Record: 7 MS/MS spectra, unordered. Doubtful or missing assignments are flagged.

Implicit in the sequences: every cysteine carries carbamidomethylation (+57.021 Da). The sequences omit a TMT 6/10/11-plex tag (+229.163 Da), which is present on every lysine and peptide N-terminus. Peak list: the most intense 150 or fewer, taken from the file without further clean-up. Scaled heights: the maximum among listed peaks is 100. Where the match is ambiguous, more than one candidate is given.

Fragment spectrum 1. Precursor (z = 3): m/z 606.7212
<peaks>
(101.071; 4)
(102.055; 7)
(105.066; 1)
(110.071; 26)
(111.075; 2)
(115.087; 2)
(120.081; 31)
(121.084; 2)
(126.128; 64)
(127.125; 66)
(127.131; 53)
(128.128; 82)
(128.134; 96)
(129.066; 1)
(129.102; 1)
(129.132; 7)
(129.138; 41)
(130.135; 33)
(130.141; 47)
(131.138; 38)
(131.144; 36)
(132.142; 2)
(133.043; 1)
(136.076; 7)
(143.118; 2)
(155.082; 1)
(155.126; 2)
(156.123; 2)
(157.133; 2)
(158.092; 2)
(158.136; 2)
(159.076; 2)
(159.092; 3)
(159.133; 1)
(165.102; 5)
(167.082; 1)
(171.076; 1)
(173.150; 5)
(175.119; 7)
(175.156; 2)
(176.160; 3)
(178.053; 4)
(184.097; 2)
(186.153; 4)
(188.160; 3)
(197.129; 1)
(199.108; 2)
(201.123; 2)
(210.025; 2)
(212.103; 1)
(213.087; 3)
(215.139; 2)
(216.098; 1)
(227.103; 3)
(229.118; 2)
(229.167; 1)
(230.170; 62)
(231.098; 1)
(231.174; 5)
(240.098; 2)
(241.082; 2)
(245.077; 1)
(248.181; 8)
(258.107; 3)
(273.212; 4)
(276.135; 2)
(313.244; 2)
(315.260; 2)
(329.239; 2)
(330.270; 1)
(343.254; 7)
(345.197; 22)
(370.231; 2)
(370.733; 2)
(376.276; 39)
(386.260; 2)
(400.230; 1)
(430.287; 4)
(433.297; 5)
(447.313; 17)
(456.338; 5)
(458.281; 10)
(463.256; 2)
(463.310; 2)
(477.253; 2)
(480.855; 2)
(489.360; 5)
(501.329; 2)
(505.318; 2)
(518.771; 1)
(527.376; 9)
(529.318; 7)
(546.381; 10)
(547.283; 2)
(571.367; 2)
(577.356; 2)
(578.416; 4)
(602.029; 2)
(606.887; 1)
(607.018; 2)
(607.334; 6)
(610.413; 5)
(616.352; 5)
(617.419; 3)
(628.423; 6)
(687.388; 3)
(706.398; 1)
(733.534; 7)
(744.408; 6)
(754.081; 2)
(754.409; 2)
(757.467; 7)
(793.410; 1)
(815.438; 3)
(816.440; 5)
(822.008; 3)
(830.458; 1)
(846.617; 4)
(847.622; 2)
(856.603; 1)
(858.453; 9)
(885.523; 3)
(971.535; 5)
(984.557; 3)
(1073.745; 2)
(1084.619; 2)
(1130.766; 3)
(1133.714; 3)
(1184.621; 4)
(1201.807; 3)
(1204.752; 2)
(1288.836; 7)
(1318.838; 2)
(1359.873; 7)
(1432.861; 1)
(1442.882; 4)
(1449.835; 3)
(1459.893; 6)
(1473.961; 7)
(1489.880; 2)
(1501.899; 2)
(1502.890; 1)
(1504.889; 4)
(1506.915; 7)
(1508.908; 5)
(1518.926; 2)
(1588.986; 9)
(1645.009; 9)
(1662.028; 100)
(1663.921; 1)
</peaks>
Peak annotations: y1 +K 376.276, y2 +K 733.534, y3 +L 846.617, y5 +NL 1073.745, y6 +G 1130.766, y7 +A 1201.807, y8 +S 1288.836, y9 +A 1359.873, b1 +D 345.197, b2 +L 458.281, b3 +A 529.318, b4 +S 616.352, b5 +A 687.388, b6 +G 744.408, b7 +N 858.453, b8 +L 971.535, b9 +L 1084.619, a2 430.287, a7 830.458, int(SAG) 216.098, whole tag 230.170, reporter 126.128, reporter 127.125, reporter 127.131, reporter 128.128, reporter 128.134, reporter 129.132, reporter 129.138, reporter 130.135, reporter 130.141, reporter 131.138, reporter 131.144, reporter iso1 132.142, whole tag iso1 231.174, y3 iso1 847.622
Interpretation: DLASAGNLLKK at M+1
Certainty: very strong
Molecular formula: C73[13C]12H148N17[15N]3O22
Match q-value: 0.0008
Observed mass: 1817.142 Da (M+1 peak)

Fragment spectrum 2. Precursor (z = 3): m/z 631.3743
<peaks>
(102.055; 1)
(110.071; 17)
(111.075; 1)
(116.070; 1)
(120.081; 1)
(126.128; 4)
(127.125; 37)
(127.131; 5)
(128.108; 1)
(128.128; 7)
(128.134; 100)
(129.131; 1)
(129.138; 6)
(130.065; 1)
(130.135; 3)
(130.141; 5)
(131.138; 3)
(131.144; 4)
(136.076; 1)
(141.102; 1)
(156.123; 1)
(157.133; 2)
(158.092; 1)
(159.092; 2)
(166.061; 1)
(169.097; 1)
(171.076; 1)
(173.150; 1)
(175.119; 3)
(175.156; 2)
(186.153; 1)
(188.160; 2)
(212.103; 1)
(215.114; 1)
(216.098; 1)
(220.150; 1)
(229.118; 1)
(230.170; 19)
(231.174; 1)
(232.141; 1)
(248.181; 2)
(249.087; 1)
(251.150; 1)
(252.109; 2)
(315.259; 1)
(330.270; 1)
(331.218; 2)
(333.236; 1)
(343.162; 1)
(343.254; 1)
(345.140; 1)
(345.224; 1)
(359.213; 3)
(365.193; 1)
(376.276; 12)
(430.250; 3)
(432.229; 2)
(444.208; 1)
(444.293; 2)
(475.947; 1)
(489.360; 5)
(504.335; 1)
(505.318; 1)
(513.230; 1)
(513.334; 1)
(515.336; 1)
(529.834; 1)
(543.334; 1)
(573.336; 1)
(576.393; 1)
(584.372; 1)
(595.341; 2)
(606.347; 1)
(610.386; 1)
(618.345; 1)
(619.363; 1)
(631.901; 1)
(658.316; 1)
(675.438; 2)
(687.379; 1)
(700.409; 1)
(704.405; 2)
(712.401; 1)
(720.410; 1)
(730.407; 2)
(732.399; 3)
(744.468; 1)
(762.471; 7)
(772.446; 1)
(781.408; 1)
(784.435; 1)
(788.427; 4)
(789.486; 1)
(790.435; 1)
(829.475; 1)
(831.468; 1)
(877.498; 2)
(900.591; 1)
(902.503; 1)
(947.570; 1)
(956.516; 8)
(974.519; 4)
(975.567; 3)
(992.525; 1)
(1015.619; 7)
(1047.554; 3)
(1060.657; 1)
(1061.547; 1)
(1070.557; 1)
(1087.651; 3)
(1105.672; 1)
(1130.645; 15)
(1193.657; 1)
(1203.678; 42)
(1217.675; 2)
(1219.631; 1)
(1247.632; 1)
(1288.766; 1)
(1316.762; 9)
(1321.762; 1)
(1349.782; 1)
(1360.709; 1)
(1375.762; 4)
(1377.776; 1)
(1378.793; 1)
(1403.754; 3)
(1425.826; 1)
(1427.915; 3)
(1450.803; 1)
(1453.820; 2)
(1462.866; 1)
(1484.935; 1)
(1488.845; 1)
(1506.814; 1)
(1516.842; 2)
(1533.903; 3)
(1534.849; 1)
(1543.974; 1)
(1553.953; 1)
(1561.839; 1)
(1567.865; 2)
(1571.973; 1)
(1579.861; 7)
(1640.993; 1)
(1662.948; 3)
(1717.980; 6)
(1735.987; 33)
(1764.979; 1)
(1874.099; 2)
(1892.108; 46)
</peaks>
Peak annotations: y1 +K 376.276, y2 +L 489.360, y3 +W 675.438, y4 +S 762.471, y5 +D 877.498, y6 +D 992.525, y7 +K 1349.782, y8 +L 1462.866, y9 +A 1533.903, b1 +E 359.213, b2 +A 430.250, b3 +L 543.334, b4 +K 900.591, b5 +D 1015.619, b6 +D 1130.645, b7 +S 1217.675, b8 +W 1403.754, b9 +L 1516.842, y6-H2O 974.519, a1 331.218, a3 515.336, a8 1375.762, a9 1488.845, parent 1892.108, immonium E 102.055, immonium W 159.092, whole tag 230.170, reporter 126.128, reporter 127.125, reporter 127.131, reporter 128.128, reporter 128.134, reporter 129.131, reporter 129.138, reporter 130.135, reporter 130.141, reporter 131.138, reporter 131.144, whole tag iso1 231.174
Interpretation: EALKDDSWLK
Certainty: very strong
Molecular formula: C78[13C]12H145N16[15N]3O24
Precursor mass error: -0.7 ppm
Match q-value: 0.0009
Observed mass: 1891.101 Da

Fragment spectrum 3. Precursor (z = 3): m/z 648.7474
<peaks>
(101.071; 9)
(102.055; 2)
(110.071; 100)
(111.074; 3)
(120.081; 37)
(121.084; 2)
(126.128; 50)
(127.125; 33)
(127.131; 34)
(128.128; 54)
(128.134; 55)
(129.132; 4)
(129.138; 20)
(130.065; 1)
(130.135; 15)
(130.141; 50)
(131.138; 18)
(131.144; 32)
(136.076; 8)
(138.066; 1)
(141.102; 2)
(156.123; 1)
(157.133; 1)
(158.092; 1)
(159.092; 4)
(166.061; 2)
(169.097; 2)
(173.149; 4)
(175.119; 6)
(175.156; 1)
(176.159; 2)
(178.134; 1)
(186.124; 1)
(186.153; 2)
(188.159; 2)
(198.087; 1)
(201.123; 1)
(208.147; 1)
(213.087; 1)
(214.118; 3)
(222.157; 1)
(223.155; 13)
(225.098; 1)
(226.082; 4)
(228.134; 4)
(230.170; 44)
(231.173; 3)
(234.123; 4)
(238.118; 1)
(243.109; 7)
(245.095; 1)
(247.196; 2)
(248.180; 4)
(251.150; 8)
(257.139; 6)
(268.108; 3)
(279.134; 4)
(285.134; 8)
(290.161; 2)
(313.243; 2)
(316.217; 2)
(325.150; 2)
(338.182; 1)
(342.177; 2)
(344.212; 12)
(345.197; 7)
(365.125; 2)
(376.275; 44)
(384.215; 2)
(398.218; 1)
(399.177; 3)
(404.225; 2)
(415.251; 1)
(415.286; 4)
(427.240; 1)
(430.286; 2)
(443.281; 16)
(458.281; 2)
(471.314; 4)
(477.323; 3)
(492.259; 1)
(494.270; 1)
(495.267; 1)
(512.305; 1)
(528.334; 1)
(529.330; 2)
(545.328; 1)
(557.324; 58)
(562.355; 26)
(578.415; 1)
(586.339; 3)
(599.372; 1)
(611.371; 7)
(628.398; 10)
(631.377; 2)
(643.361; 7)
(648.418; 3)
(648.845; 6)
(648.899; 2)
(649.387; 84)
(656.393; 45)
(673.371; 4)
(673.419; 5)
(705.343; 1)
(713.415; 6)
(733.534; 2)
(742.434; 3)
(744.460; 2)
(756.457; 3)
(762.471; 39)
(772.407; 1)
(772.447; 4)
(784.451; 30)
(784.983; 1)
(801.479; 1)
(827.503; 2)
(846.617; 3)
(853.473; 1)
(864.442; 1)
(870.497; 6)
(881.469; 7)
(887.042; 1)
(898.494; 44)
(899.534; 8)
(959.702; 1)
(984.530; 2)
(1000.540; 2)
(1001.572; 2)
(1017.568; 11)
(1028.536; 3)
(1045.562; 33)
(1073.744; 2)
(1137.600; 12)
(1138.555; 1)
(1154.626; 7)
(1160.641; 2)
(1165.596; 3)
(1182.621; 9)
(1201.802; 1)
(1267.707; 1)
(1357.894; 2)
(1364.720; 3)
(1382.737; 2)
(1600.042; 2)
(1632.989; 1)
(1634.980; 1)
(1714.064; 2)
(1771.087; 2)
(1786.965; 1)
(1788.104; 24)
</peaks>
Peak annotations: y1 +K 376.275, y2 +K 733.534, y3 +L 846.617, y4 +L 959.702, y5 +N 1073.744, y6 +Q 1201.802, y8 +GV 1357.894, b1 +D 345.197, b2 +L 458.281, b3 +Q 586.339, b4 +G 643.361, b5 +V 742.434, b7 +QN 984.530, a2 430.286, immonium Q 101.071, whole tag 230.170, reporter 126.128, reporter 127.125, reporter 127.131, reporter 128.128, reporter 128.134, reporter 129.132, reporter 129.138, reporter 130.135, reporter 130.141, reporter 131.138, reporter 131.144, whole tag iso1 231.173
Interpretation: DLQGVQNLLKK at M+1
Certainty: strong
Molecular formula: C79[13C]12H158N19[15N]3O23
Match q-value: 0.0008
Observed mass: 1943.220 Da (M+1 peak)

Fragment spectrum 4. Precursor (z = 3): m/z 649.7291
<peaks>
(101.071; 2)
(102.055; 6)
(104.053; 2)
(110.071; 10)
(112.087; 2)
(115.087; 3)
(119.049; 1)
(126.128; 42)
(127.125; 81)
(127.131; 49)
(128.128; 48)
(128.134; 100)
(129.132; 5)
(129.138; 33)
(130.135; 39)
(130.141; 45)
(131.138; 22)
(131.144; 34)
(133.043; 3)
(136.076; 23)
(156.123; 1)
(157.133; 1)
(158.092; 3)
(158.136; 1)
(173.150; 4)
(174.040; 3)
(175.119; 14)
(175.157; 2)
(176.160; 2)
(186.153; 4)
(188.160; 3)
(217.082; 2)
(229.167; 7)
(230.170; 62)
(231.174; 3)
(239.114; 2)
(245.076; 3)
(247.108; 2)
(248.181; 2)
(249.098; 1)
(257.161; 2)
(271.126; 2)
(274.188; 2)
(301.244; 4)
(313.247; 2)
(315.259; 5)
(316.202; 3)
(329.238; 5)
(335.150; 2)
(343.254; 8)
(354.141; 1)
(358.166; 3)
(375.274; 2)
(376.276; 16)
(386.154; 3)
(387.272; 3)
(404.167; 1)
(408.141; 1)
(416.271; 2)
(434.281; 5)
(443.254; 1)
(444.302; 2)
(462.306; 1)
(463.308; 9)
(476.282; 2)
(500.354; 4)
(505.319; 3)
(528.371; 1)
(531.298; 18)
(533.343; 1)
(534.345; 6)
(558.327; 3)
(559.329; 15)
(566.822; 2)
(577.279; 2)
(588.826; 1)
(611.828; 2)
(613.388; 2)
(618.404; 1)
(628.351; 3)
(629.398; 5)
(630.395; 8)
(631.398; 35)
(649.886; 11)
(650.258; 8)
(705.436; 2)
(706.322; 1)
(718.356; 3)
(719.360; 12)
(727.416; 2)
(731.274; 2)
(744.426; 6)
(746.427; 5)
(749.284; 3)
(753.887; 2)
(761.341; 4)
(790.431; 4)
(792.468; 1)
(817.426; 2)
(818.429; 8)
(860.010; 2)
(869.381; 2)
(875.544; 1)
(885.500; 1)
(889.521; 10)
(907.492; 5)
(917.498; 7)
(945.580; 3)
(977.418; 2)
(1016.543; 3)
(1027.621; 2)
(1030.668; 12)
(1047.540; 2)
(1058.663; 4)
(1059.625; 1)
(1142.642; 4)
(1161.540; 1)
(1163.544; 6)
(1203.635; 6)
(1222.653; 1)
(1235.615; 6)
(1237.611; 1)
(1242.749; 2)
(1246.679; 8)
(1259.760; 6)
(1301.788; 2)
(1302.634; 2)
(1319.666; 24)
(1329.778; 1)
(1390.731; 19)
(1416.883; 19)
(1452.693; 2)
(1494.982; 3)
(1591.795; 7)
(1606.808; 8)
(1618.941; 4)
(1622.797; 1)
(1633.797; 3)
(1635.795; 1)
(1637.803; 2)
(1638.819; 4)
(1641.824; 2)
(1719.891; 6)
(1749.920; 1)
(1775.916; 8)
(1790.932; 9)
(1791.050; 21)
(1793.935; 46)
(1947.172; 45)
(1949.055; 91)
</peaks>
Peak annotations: y1 +K 376.276, y2 +E 505.319, y3 +I 618.404, y4 +S 705.436, y5 +S 792.468, y6 +P 889.521, y8 +GL 1059.625, y9 +K 1416.883, y11 +SN[Deamidated] 1618.941, b1 +V 329.238, b2 +S 416.271, b3 +N[Deamidated] 531.298, b5 +KG 945.580, b6 +L 1058.663, b8 +PS 1242.749, b9 +S 1329.778, a1 301.244, a6 1030.668, a9 1301.788, parent 1947.172, immonium E 102.055, whole tag 230.170, reporter 126.128, reporter 127.125, reporter 127.131, reporter 128.128, reporter 128.134, reporter 129.132, reporter 129.138, reporter 130.135, reporter 130.141, reporter 131.138, reporter 131.144, whole tag iso1 231.174
Interpretation: VSN[Deamidated]KGLPSSIEK
Certainty: moderate
Observed mass: 1946.165 Da

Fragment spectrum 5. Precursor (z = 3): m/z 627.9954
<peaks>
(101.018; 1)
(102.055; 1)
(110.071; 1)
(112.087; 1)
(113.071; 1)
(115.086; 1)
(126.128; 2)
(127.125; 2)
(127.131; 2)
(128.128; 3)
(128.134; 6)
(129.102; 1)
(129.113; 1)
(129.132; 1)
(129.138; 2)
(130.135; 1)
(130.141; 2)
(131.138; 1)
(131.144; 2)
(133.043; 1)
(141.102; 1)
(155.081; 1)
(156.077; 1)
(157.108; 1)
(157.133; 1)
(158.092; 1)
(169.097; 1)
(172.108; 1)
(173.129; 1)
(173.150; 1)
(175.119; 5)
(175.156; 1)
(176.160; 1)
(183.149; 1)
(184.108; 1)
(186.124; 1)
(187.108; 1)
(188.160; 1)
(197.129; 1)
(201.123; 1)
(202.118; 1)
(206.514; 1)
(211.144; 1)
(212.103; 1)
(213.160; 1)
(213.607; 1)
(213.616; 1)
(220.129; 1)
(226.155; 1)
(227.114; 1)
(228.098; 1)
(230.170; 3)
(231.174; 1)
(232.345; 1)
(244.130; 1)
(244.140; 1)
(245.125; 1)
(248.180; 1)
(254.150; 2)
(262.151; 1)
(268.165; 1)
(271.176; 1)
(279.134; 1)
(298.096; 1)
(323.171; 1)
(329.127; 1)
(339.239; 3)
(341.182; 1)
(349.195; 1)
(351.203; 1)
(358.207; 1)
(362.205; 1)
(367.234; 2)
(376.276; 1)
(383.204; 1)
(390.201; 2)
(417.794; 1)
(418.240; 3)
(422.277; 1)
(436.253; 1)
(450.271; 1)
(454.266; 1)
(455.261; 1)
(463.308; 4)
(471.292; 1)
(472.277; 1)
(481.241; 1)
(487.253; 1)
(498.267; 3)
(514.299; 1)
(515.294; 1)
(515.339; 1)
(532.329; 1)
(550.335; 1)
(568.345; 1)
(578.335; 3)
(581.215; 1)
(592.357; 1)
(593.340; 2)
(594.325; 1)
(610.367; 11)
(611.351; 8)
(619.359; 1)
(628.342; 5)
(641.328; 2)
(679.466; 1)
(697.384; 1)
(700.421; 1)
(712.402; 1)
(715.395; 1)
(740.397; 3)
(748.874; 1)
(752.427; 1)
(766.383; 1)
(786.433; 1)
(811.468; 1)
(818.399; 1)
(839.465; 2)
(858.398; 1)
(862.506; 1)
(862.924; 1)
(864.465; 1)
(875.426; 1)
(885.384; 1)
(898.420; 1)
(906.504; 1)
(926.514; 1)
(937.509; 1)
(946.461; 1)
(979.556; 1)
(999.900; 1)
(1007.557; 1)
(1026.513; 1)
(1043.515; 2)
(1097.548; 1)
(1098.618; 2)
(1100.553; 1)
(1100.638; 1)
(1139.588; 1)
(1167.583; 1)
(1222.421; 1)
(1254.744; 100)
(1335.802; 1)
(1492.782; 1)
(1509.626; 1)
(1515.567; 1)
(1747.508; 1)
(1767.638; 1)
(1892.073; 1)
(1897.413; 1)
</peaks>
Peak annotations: y1 +K 376.276, y2 +S 463.308, y3 +N[Deamidated] 578.335, y4 +H 715.395, y5 +C 875.426, y6 +A 946.461, y7 +P 1043.515, y12 1492.782, y12^3 498.267, b1 +C 390.201, b2 +P 487.253, b4 +PG 641.328, b5 +V 740.397, b6 +V 839.465, b8 +PA 1007.557, b9 +C 1167.583, y4-H2O 697.384, y4-H2O^2 349.195, y5-NH3 858.398, a1 362.205, a5 712.402, a6 811.468, a8 979.556, a9 1139.588, immonium H 110.071, immonium C(cam) 133.043, whole tag 230.170, reporter 126.128, reporter 127.125, reporter 127.131, reporter 128.128, reporter 128.134, reporter 129.132, reporter 129.138, reporter 130.135, reporter 130.141, reporter 131.138, reporter 131.144, whole tag iso1 231.174
Interpretation: CPPGVVPACHN[Deamidated]SK
Certainty: strong
Molecular formula: C75[13C]8H134N20[15N]2O23S2
Precursor mass error: +0.1 ppm
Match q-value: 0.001
Observed mass: 1880.964 Da

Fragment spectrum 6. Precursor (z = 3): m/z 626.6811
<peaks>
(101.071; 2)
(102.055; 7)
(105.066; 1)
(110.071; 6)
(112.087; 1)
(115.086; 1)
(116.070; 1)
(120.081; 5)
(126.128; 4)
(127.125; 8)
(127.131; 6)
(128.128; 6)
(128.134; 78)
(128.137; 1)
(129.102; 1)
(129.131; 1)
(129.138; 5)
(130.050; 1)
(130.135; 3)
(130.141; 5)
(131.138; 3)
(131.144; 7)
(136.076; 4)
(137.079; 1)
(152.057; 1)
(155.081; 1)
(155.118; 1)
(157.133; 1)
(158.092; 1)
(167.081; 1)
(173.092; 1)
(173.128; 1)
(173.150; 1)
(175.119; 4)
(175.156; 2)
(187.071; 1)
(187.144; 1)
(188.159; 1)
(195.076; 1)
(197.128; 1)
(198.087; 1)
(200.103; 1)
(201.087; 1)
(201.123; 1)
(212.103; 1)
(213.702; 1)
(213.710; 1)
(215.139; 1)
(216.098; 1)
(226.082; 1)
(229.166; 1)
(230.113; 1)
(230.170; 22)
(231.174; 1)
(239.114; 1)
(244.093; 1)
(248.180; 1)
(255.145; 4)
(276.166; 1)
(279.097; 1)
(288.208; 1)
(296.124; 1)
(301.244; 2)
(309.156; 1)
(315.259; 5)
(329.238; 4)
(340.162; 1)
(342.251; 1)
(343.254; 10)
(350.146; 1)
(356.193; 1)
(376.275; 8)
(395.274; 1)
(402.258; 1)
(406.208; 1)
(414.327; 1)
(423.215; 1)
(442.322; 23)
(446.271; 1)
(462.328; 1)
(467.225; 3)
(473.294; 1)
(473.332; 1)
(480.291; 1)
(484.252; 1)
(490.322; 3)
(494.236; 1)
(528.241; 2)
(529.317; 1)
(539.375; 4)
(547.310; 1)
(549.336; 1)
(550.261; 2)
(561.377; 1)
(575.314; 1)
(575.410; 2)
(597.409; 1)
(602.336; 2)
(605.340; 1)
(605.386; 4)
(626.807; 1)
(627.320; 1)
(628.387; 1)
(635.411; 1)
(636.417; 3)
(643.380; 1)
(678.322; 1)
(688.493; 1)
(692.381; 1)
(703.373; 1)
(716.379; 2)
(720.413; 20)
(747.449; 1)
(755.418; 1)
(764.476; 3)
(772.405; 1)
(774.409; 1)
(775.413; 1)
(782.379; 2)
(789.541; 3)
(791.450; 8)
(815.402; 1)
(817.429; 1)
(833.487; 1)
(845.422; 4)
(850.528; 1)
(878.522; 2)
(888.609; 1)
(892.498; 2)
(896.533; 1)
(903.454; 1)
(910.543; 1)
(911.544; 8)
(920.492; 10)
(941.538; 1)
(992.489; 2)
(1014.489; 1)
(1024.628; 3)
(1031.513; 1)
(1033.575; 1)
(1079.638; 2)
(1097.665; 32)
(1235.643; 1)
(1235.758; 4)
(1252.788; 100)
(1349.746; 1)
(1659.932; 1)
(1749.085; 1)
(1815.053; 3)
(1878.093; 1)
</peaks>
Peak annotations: y1 +R 175.119, y2 +T 276.166, y4 +AV 446.271, y5 +E 575.314, y6 +Q 703.373, y7 +A 774.409, y8 +E 903.454, y9 +Q 1031.513, b1 +L 343.254, b2 +V 442.322, b3 +P 539.375, y1-NH3 158.092, y9-NH3 1014.489, a1 315.259, a2 414.327, immonium Q 101.071, immonium E 102.055, immonium R-NH3 112.087, whole tag 230.170, reporter 126.128, reporter 127.125, reporter 127.131, reporter 128.128, reporter 128.134, reporter 128.137, reporter 129.131, reporter 129.138, reporter 130.135, reporter 130.141, reporter 131.138, reporter 131.144, whole tag iso1 231.174
Interpretation: LVPPPNQEAQEAVTR
Certainty: strong
Molecular formula: C79[13C]4H137N22[15N]O26
Precursor mass error: +0.3 ppm
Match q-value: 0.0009
Observed mass: 1877.021 Da

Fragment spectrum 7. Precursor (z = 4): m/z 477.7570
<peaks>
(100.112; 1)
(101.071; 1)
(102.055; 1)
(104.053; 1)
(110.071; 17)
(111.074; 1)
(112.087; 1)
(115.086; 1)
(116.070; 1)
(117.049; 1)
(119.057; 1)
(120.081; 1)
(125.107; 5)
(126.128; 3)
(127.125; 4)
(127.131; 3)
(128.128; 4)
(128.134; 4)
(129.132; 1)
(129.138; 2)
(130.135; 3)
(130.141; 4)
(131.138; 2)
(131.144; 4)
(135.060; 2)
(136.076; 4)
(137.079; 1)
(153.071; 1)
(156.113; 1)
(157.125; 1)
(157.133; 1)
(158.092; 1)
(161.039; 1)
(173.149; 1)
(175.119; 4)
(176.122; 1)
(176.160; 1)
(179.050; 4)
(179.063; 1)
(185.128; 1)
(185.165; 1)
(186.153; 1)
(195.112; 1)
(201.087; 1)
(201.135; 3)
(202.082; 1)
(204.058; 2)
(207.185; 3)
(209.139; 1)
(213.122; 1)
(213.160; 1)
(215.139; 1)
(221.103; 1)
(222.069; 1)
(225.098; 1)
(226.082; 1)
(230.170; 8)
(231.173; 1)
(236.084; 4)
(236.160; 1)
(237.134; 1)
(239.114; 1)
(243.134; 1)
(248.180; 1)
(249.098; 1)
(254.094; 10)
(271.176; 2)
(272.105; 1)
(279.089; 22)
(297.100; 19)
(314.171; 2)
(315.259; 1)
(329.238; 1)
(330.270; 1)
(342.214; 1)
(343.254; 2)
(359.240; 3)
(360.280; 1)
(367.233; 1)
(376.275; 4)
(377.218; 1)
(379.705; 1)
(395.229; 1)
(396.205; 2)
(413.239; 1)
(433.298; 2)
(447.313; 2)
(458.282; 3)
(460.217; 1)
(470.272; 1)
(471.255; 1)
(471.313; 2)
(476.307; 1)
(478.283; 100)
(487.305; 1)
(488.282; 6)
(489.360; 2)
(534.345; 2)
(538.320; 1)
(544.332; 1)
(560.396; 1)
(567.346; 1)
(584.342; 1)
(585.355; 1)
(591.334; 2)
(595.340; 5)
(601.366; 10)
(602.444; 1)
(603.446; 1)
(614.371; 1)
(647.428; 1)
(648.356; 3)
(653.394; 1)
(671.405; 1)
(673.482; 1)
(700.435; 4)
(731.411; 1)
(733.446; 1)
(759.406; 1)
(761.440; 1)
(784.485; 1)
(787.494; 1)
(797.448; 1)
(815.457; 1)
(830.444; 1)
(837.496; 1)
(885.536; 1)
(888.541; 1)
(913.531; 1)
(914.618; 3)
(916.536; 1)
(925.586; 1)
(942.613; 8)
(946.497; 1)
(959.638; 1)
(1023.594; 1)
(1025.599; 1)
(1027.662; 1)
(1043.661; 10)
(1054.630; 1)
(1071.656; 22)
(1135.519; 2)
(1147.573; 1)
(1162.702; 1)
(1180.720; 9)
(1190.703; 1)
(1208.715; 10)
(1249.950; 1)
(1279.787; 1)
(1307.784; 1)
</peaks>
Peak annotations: y1 +K 376.275, y2 +G 433.298, y3 +T 534.345, y4 +H 671.405, y6 +GS 815.457, y7 +M 946.497, y9 +SN 1147.573, b1 +V 329.238, b3 +FN[Deamidated] 591.334, b4 +G 648.356, b5 +L 761.440, y4-H2O 653.394, y6-H2O 797.448, a5 733.446, immonium M 104.053, immonium H 110.071, immonium F 120.081, whole tag 230.170, reporter 126.128, reporter 127.125, reporter 127.131, reporter 128.128, reporter 128.134, reporter 129.132, reporter 129.138, reporter 130.135, reporter 130.141, reporter 131.138, reporter 131.144, immonium H iso1 111.074, whole tag iso1 231.173
Interpretation: VFN[Deamidated]GLSNMGSHTGK
Certainty: strong
Molecular formula: C77[13C]8H136N20[15N]2O25S
Precursor mass error: +0.6 ppm
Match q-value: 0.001
Observed mass: 1906.999 Da

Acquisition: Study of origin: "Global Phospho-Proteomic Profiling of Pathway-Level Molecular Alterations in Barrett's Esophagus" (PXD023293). Derived from Homo sapiens. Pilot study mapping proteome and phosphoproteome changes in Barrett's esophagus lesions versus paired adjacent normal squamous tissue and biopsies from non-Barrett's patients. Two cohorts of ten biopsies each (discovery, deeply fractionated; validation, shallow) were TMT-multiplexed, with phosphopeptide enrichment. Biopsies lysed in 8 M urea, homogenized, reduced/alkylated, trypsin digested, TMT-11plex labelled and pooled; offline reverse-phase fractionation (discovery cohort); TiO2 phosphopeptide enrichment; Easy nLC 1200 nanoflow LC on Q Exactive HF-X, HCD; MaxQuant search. The proteins underwent trypsin digestion. Instrument of acquisition: Q Exactive HF-X. The peak lists were processed by MaxQuant, which moves fragments of known charge to their 1+ m/z.